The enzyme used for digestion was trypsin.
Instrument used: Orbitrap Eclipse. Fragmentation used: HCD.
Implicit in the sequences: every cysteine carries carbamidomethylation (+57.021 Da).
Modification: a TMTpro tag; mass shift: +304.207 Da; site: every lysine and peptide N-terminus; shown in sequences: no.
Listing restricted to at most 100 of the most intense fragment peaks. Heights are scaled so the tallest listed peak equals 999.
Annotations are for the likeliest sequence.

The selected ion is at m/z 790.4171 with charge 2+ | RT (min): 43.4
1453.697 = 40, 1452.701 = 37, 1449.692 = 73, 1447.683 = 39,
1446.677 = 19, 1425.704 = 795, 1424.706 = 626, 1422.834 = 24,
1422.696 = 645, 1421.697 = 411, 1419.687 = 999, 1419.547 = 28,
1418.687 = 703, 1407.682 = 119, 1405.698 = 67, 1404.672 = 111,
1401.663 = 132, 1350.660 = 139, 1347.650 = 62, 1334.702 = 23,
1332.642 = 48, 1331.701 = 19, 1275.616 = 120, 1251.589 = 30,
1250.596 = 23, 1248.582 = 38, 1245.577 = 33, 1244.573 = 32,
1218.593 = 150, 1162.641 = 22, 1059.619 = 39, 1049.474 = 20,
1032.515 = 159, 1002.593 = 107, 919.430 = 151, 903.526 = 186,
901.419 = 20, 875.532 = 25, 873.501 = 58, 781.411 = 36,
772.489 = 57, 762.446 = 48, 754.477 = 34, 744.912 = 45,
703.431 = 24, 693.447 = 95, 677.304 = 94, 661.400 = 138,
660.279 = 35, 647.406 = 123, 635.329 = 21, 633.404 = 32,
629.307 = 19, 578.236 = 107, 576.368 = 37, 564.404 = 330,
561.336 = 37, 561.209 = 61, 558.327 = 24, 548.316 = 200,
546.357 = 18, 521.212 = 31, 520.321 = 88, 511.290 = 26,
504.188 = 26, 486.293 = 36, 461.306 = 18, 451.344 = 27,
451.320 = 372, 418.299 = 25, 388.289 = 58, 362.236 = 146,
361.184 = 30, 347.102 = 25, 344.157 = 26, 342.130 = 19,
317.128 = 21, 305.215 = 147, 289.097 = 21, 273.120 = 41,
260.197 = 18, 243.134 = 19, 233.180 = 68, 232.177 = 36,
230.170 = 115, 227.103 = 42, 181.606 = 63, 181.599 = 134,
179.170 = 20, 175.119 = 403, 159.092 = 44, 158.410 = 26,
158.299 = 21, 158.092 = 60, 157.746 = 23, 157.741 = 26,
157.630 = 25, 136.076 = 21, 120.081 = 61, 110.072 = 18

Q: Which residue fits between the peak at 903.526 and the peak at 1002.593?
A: Observed difference: 99.067. Matching residue: valine (V). Residue mass: 99.068.

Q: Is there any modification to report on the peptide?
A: No, none to report.

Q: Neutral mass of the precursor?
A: Mass (neutral) 1578.820 Da, computed as (m/z − 1.00728) × 2.

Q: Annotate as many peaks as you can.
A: 175.119 is y_1; 361.184 is y_3; 521.212 is y_4; 578.236 is y_5; 677.304 is y_6; 919.430 is y_8; 1032.515 is y_9; 1218.593 is y_10; 362.236 is b_1; 548.316 is b_2; 661.400 is b_3; 903.526 is b_5; 1002.593 is b_6; 1059.619 is b_7; 158.092 is y_1-NH3; 273.120 is y_2-NH3; 344.157 is y_3-NH3; 504.188 is y_4-NH3; 561.209 is y_5-NH3; 660.279 is y_6-NH3; 901.419 is y_8-H2O; 520.321 is a_2; 633.404 is a_3; 875.532 is a_5; 781.411 is prec-H2O++; 289.097 is internal-GCA; 317.128 is internal-VGC; 347.102 is internal-CAD; 159.092 is immonium W; 305.215 is cleaved tag

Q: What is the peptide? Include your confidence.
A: GWIEIVGCADR [almost certain, 99%]

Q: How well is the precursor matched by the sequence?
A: The m/z calculates to 790.4147, so the error is +3.0 ppm.